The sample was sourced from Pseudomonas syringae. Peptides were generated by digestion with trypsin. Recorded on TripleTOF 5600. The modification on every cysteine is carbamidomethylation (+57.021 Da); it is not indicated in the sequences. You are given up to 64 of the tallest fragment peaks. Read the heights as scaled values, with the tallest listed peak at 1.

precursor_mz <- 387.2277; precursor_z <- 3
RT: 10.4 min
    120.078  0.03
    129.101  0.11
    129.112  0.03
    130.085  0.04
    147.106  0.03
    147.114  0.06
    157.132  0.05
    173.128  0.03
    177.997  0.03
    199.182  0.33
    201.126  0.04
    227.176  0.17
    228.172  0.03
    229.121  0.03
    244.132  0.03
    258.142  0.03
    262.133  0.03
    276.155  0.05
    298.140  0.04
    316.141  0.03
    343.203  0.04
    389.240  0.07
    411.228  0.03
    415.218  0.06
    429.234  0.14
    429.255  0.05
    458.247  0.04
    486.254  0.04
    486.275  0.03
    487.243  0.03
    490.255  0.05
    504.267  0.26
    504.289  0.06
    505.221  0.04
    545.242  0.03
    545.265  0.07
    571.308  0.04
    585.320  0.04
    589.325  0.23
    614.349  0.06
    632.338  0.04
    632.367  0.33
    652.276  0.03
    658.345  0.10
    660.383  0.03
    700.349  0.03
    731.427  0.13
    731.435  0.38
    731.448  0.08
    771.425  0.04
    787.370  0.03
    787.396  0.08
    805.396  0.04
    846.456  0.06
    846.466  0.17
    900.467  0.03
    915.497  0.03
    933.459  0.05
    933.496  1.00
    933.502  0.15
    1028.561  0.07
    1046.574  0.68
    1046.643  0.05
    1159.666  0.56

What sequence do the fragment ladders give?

The 3+ precursor ion, m/z 387.2277, has neutral mass 1158.661 Da.

From the C-terminus, the y series, with water plus one proton (19.018) as its origin:
y1 147.114: +128.096 = K
y2 276.155: +129.041 = E
y3 389.240: +113.085 = L/I
y4 504.267: +115.027 = D
y5 632.367: +128.100 = K
y6 731.427: +99.060 = V
y7 846.456: +115.029 = D
y8 933.496: +87.040 = S
y9 1046.574: +113.078 = L/I
The gap from the last y ion to the whole peptide (MH+) is 113.09, which corresponds to L/I

The b ladder begins at 1.007 (a proton) and is read from the N-terminus:
b2 227.176: +226.169 = a gap consistent with L/I + L/I
b4 429.234: +202.058 = a gap, perhaps A + M, or D + S
b? 771.425: +342.191 = a gap, perhaps R + W
Gap between the last b ion and the whole peptide (MH+, less water): 370.23 = unidentified residues

The matching peptide is LLSDVKDLEK; 1158.650 Da is its calculated mass. Telling L from I takes more than these masses.

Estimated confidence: very strong, 99%
Assigned peaks:
y1-H2O	129.101
y1-NH3	130.085
y1	147.114
a2	199.182
b2	227.176
int(VK)	228.172
y2-H2O	258.142
y2	276.155
y3	389.240
b4-H2O	411.228
y7-NH3^2	415.218
b4	429.234
y8-H2O^2	458.247
y4-H2O	486.254
y4-NH3	487.243
y4	504.267
y5-H2O	614.349
y5	632.367
y6	731.427
b7	771.425
y7	846.456
y8	933.496
y9-H2O	1028.561
y9	1046.574
precursor	1159.666